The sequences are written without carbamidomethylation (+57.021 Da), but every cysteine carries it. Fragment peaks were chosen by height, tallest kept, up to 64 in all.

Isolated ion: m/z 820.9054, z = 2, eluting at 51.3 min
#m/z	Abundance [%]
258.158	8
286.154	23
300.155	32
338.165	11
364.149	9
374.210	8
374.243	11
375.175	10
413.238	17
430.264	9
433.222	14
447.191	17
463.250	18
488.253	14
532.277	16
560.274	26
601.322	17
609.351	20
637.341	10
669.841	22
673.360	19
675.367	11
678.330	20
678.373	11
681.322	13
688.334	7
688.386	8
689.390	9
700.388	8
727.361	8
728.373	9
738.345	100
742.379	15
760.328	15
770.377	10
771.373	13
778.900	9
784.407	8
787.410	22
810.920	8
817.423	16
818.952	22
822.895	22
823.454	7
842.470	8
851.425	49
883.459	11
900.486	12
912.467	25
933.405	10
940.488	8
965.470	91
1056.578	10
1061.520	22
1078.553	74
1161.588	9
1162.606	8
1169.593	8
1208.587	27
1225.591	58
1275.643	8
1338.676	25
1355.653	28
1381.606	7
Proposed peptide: VWFFSNNHWYLK (confident)
Calculated monoisotopic mass: 1639.7936 Da
Error: +1.6 ppm
Intensity explained: 15%
Observed mass: 1639.796 Da
Stretches of unproven order: S5-H8, W9-Y10, L11-K12
Labelled peaks:
609.351 y(4)+
1061.520 y(8)+
1208.587 y(9)+
1355.653 y(10)+
678.330 y(10)++
771.373 y(11)++
286.154 b(2)+
433.222 b(3)+
1381.606 b(10)+
258.158 a(2)+

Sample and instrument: Taxonomy: Arabidopsis thaliana. Digestion enzyme: trypsin. Mass spectrometer used: maXis.